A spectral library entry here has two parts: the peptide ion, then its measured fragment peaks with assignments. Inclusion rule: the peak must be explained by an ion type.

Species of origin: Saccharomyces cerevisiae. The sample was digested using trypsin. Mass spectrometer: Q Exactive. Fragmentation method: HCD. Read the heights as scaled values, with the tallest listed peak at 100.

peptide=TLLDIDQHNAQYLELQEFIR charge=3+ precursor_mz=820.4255
175.119 14 y(1)
187.143 100 a(2)
215.138 51 b(2)
229.118 2 int LD
243.133 2 int LE
288.201 3 y(2)
328.222 2 b(3)
435.270 8 y(3)
443.247 8 b(4)
451.204 2 int QHNA
564.310 11 y(4)
625.309 6 b(11)²⁺
675.347 2 y(5)-NH3
692.371 23 y(5)
706.835 2 b(12)²⁺
805.456 23 y(6)
830.928 6 y(13)²⁺
885.952 2 y(14)-H2O²⁺
916.475 3 y(7)-H2O
934.495 37 y(7)
936.488 3 b(8)
952.463 3 y(15)²⁺
1009.010 5 y(16)²⁺
1047.578 23 y(8)
1057.999 5 y(17)-NH3²⁺
1066.519 6 y(17)²⁺
1121.555 7 b(10)
1123.065 15 y(18)²⁺
1210.643 21 y(9)
1249.608 12 b(11)
1321.667 2 y(10)-NH3
1322.667 2 y(10)-NH3+i
1338.704 6 y(10)
1409.742 3 y(11)
1412.675 3 b(12)
1523.786 11 y(12)
Probability correct: 0.99

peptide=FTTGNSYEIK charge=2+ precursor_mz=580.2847
84.045 5 immonium E-H2O
84.081 8 immonium K-NH3
86.097 14 immonium L/I
120.081 100 immonium F
129.102 8 y(1)-H2O
130.086 6 y(1)-NH3
136.075 12 immonium Y
147.113 20 y(1)
221.128 65 a(2)
231.113 11 b(2)-H2O
249.123 34 b(2)
260.196 20 y(2)
332.159 7 b(3)-H2O
371.228 4 y(3)-H2O
552.305 5 y(4)
571.287 6 prec-H2O²⁺
571.767 5 prec-NH3²⁺
639.338 4 y(5)
753.377 7 y(6)
810.405 27 y(7)
911.448 59 y(8)
1012.486 8 y(9)
Probability correct: 0.99

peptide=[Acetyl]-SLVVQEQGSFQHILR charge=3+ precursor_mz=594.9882
171.149 15 int VV-CO
175.118 22 y(1)
185.165 13 int LV-CO
199.143 7 int VV
213.159 7 int LV
225.123 100 b(2)-H2O
228.134 26 int VQ
230.113 6 int QE-CO
240.097 14 int QE-H2O
243.133 54 b(2)
258.108 16 int QE
288.202 27 y(2)
314.206 12 a(3)
327.202 3 int VVQ
342.201 56 b(3)
357.176 9 int VQE
368.157 2 int QEQ-H2O
386.166 3 int QEQ
401.286 18 y(3)
450.756 6 y(7)²⁺
479.266 7 y(8)²⁺
534.291 9 y(9)-H2O²⁺
534.786 19 y(9)-NH3²⁺
538.347 30 y(4)
543.297 3 y(9)²⁺
598.813 15 y(10)-H2O²⁺
607.816 7 y(10)²⁺
662.839 23 y(11)-H2O²⁺
663.335 52 y(11)-NH3²⁺
666.404 14 y(5)
671.841 5 y(11)²⁺
721.383 15 y(12)²⁺
770.915 2 y(13)²⁺
813.471 15 y(6)
900.497 15 y(7)
957.525 54 y(8)
1068.562 6 y(9)-NH3
1085.582 35 y(9)
1196.619 6 y(10)-H2O
1197.607 3 y(10)-NH3
1214.627 38 y(10)
1325.663 6 y(11)-NH3
1342.684 3 y(11)
Probability correct: 0.99